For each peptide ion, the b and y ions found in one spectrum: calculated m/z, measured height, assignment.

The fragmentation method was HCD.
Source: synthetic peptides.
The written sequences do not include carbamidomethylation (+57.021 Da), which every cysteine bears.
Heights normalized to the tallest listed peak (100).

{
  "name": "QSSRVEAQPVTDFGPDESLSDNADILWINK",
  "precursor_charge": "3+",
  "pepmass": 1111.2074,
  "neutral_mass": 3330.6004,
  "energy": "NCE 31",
  "mass": [1502.723,1488.769,1445.702,1401.737,1387.661,1298.634,1288.653,1201.621,1183.607,1086.594,1082.559,972.551,915.449,901.514,886.438,786.487,758.379,723.355,687.342,673.403,560.319,558.299,541.783,492.249,459.231,443.723,374.240,261.156,147.113],
  "int": [13,7,9,8,4,30,23,9,10,8,20,4,6,8,100,9,17,3,12,23,40,3,2,7,4,9,31,44,8],
  "label": ["b(14)","y(13)","b(13)","y(12)","y(25)++","b(12)","y(11)","y(10)","b(11)","y(9)","b(10)","y(8)","y(16)++","y(7)","b(8)","y(6)","b(7)","b(13)++","b(6)","y(5)","y(4)","b(5)","b(10)++","b(9)++","b(4)","b(8)++","y(3)","y(2)","y(1)"]
}

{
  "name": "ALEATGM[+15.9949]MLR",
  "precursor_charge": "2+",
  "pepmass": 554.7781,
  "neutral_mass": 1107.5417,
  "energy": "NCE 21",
  "mass": [934.437,924.428,795.385,724.348,623.300,566.279,519.260,486.256,462.717,398.196,385.208,362.678,314.171,288.203,185.128,175.119],
  "int": [8,100,95,89,75,7,23,26,60,5,28,5,49,5,85,25],
  "label": ["b(9)","y(8)","y(7)","y(6)","y(5)","y(4)","y(9)++","b(5)","y(8)++","y(7)++","b(4)","y(6)++","b(3)","y(2)","b(2)","y(1)"]
}

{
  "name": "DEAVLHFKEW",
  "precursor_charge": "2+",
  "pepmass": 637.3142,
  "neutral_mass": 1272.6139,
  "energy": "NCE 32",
  "mass": [1069.531,1029.552,958.515,940.489,859.446,812.394,746.362,665.325,609.303,579.801,535.269,528.266,515.279,479.761,462.235,430.227,415.182,373.685,334.140,316.114,245.077,205.097],
  "int": [8,14,11,10,34,12,46,19,26,5,8,6,16,5,22,10,28,10,5,100,89,22],
  "label": ["b(9)","y(8)","y(7)","b(8)","y(6)","b(7)","y(5)","b(6)","y(4)","y(9)++","b(9)++","b(5)","y(8)++","y(7)++","y(3)","y(6)++","b(4)","y(5)++","y(2)","b(3)","b(2)","y(1)"]
}

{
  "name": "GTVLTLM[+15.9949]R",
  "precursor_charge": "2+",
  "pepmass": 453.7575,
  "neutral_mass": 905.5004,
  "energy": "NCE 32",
  "mass": [748.439,649.370,585.361,536.286,472.277,435.238,325.189,322.154,268.647,258.145,175.119,159.076],
  "int": [16,77,100,96,88,23,2,8,1,10,12,16],
  "label": ["y(6)","y(5)","b(6)","y(4)","b(5)","y(3)","y(5)++","y(2)","y(4)++","b(3)","y(1)","b(2)"]
}

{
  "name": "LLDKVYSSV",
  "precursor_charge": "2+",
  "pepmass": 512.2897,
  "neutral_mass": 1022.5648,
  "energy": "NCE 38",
  "mass": [910.488,906.493,819.461,797.404,732.429,682.377,569.366,554.282,470.297,455.214,342.202,292.150,227.175,205.118,118.086],
  "int": [10,2,5,30,9,11,36,5,15,11,24,16,44,100,88],
  "label": ["y(8)","b(8)","b(7)","y(7)","b(6)","y(6)","b(5)","y(5)","b(4)","y(4)","b(3)","y(3)","b(2)","y(2)","y(1)"]
}

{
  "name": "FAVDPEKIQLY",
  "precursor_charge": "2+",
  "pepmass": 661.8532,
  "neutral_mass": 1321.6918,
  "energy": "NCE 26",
  "mass": [1175.631,1141.625,1104.594,1028.541,1005.525,900.483,890.498,793.445,787.398,664.403,659.304,571.316,552.800,536.308,530.261,514.774,503.266,450.745,445.753,433.208,423.224,318.181,295.165,219.113,182.081],
  "int": [5,15,24,65,52,21,100,4,6,5,4,16,5,2,1,25,5,2,47,52,5,23,50,94,28],
  "label": ["y(10)","b(10)","y(9)","b(9)","y(8)","b(8)","y(7)","y(6)","b(7)","y(5)","b(6)","b(10)++","y(9)++","y(4)","b(5)","b(9)++","y(8)++","b(8)++","y(7)++","b(4)","y(3)","b(3)","y(2)","b(2)","y(1)"]
}